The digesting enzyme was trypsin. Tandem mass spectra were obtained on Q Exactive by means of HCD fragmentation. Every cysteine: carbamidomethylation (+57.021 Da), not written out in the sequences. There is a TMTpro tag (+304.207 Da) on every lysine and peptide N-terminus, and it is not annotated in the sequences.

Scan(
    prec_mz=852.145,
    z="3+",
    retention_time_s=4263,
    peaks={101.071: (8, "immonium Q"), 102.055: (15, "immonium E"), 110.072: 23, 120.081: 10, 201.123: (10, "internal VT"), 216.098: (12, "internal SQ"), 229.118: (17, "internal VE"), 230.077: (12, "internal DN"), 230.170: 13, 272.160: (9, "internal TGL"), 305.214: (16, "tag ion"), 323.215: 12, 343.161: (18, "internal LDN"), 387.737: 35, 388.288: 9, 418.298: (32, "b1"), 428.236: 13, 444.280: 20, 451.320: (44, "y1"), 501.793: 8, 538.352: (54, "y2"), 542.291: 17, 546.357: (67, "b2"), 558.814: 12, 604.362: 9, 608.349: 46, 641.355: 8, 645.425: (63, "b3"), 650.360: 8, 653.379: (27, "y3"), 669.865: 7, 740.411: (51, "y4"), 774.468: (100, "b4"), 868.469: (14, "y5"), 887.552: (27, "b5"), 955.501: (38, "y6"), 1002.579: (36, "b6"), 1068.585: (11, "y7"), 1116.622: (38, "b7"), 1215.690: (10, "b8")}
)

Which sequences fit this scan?
  LQVELDNVTGLLSQSDSK (0.99)

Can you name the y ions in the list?
y1, y2, y3, y4, y5, y6 and y7.

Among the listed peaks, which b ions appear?
b1, b2, b3, b4, b5, b6, b7 and b8.